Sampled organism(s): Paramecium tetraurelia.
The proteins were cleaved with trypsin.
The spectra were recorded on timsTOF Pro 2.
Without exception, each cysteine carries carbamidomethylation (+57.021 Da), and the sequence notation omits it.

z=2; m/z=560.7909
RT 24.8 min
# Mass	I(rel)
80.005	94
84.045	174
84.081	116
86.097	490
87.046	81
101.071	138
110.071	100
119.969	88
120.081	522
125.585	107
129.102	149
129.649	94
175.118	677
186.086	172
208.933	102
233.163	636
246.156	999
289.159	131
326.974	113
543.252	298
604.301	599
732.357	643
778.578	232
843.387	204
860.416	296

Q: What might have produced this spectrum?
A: LFQQSVENR
How sure: secure

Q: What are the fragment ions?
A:
| m/z | ion |
|---|---|
| 84.045 | imm E-18 |
| 86.097 | imm L/I |
| 101.071 | imm Q |
| 120.081 | imm F |
| 175.118 | y1 |
| 233.163 | a2 |
| 289.159 | y2 |
| 604.301 | b5 |
| 732.357 | y6 |
| 843.387 | y7-17 |
| 860.416 | y7 |

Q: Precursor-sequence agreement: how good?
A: The calculated m/z comes out at 560.7909, for an error of 0.0 ppm.

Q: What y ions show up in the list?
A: y1, y2, y6 and y7.

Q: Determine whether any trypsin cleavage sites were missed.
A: None were missed.

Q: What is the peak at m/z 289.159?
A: What appears at m/z 289.159 is y2, namely the last 2 residues (NR), charge 1+.